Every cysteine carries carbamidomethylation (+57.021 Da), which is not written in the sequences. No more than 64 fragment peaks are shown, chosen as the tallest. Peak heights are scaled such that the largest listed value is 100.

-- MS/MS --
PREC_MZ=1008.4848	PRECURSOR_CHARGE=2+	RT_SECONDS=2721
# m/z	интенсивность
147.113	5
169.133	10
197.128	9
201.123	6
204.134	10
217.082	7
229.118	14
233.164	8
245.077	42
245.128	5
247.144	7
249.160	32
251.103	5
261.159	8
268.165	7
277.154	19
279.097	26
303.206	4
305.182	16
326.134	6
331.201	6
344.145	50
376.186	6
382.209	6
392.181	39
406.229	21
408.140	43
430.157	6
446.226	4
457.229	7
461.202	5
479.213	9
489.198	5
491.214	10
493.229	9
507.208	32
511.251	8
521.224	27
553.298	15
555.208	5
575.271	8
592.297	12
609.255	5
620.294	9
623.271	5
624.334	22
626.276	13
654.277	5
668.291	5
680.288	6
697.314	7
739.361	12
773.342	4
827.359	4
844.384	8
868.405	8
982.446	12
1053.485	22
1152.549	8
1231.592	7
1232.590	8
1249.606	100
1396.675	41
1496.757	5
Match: IYDEVFPVANEDAFTTGK
How sure: secure
Modifications: none | Chemical formula: C92H134N20O31 | Intensity explained: 86% | Bond coverage: 16 of 17 | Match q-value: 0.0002 | From protein: cysteine synthase (cysK, C7GAZ8) | Measured neutral mass: 2014.955 Da
Peaks accounted for: y1 = 147.11; y2 = 204.13; y3 = 305.18; y4 = 406.23; y5 = 553.30; y6 = 624.33; y7 = 739.36; y8 = 868.41; y9 = 982.45; y10 = 1053.49; y11 = 1152.55; y12 = 1249.61; y13 = 1396.68; b2 = 277.15; b3 = 392.18; b4 = 521.22; b5 = 620.29; y12-H2O = 1231.59; a2 = 249.16; a4 = 493.23; a5 = 592.30; internal PV-CO = 169.13; internal PV = 197.13; internal EV-CO = 201.12; internal DE-CO = 217.08; internal EV = 229.12; internal DE = 245.08; internal FP = 245.13; internal VF = 247.14; internal YD-CO = 251.10; internal PVA = 268.17; internal YD = 279.10; internal DEV-H2O = 326.13; internal DEV = 344.15; internal EVF = 376.19; internal PVAN = 382.21; internal YDE = 408.14; internal ANED = 430.16; internal DEVF = 491.21; internal YDEV = 507.21; internal PVANE = 511.25; internal PVANED = 626.28; y12-H2O M+1 = 1232.59

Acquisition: organism=Roseburia intestinalis L1-82. Sample details: strain: L1-82; genome: PRJNA30005; medium: YCFA with 0.5% acetylated galactoglucomannan; time: mid-exponential phase. Proteolytic enzyme: trypsin. Fragment spectra were generated by HCD and measured on Q Exactive.